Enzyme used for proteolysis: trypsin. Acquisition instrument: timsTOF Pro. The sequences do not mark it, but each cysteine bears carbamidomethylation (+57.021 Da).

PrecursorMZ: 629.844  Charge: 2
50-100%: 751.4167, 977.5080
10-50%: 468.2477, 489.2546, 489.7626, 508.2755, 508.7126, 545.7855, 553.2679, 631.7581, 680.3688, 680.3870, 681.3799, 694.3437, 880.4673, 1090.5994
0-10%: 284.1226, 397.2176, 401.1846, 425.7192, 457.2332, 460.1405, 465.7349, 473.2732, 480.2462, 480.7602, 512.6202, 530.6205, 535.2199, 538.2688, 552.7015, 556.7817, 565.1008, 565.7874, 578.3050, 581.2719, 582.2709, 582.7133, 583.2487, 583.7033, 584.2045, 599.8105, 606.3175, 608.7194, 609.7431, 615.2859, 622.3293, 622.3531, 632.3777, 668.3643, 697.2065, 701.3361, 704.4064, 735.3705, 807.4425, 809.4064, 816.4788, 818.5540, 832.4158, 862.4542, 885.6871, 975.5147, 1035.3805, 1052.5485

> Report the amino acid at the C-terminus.
Lysine, symbol K.

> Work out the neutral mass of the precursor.
Subtract 1.00728 from the m/z and multiply the result by 2: 1257.673 Da.

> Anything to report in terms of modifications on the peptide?
Modifications to report: none.

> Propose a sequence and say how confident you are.
APLPEAPWIHK (prob. 99%)

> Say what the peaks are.
y8+ 977.5080; y6+ 751.4167; y8++ 489.2546; y5+ 680.3870; y9+ 1090.5994; b5+ 508.2755; y7+ 880.4673; b8+ 862.4542; internal-PEAPW 581.2719; b9+ 975.5147

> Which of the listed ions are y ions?
y5, y6, y7, y8 and y9.

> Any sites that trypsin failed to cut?
None were missed.